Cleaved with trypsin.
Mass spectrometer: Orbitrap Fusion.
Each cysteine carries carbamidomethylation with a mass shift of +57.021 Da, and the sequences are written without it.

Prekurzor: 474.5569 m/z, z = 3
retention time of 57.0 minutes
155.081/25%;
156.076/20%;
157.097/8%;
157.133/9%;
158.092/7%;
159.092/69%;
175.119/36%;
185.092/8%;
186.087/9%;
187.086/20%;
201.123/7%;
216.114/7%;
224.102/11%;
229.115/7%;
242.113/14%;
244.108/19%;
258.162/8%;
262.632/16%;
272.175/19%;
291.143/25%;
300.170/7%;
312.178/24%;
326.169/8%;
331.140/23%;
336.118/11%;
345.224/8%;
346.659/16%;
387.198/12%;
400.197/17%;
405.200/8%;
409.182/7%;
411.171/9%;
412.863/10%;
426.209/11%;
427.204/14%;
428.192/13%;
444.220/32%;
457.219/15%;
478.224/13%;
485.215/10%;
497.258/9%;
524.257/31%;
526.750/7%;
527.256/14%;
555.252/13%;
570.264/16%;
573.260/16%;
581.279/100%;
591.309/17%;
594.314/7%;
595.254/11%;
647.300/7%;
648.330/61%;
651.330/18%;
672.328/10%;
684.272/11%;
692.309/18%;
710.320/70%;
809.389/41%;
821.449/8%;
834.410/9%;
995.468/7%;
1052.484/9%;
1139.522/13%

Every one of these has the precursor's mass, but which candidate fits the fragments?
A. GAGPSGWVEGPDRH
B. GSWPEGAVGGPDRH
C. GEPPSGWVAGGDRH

The answer is A.

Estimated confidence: confident
Annotated peaks: {"155.081": "GP internal", "156.076": "y1", "157.097": "PS-CO internal", "158.092": "a3", "159.092": "imm W", "185.092": "PS internal", "186.087": "b3", "216.114": "GW-CO internal", "224.102": "GPS-H2O internal", "242.113": "GPS internal", "244.108": "GW internal", "262.632": "y4++", "291.143": "y5++", "312.178": "y2", "331.140": "SGW internal", "346.659": "y6-H2O++", "405.200": "y7++", "409.182": "b6-H2O", "412.863": "y11+++", "426.209": "GPDR internal", "427.204": "y3", "428.192": "PSGW internal", "524.257": "y4", "526.750": "y9++", "527.256": "PSGWV internal", "570.264": "y10++", "581.279": "y5", "647.300": "y12++", "692.309": "y6-H2O", "710.320": "y6", "809.389": "y7", "1052.484": "y9", "1139.522": "y10"}